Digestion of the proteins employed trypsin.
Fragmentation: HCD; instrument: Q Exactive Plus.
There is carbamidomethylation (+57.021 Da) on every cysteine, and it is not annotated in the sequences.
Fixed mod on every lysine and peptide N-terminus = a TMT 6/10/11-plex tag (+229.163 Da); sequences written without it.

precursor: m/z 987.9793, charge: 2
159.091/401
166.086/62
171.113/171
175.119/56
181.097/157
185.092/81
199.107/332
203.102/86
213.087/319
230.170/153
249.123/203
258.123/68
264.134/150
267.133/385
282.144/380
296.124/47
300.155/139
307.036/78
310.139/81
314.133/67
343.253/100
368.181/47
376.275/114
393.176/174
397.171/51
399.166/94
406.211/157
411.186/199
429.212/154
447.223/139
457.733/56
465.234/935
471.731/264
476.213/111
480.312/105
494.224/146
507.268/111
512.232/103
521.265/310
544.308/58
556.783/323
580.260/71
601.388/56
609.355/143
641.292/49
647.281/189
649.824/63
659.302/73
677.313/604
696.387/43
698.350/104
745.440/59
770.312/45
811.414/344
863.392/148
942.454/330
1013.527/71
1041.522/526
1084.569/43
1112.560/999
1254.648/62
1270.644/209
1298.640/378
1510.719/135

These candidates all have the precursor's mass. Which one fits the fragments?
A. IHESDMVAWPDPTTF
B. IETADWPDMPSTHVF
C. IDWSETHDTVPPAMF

The answer is A. How many b and y ions match? 21 for A, 2 for B and 3 for C.

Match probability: 0.99
Peak identities: 159.091 imm. W, 166.086 y1, 171.113 internal-VA, 181.097 internal-PT-H2O, 185.092 internal-PD-CO, 199.107 internal-PT, 203.102 internal-TT, 213.087 internal-PD, 230.170 tag ion, 249.123 y2-H2O, 258.123 internal-AW, 267.133 y2, 282.144 internal-PTT-H2O, 296.124 internal-DPT-H2O, 300.155 internal-PTT, 310.139 internal-PDP, 314.133 internal-DPT, 343.253 b1, 368.181 y3, 399.166 internal-WPD, 411.186 internal-PDPT, 447.223 y4-H2O, 465.234 y4, 480.312 b2, 512.232 internal-PDPTT, 521.265 b7++, 556.783 b8++, 580.260 y5, 609.355 b3, 649.824 b9++, 659.302 y6-H2O, 677.313 y6, 696.387 b4, 698.350 b10++, 811.414 b5, 863.392 y7, 942.454 b6, 1013.527 a7, 1041.522 b7, 1084.569 a8, 1112.560 b8, 1270.644 a9, 1298.640 b9, 1510.719 b11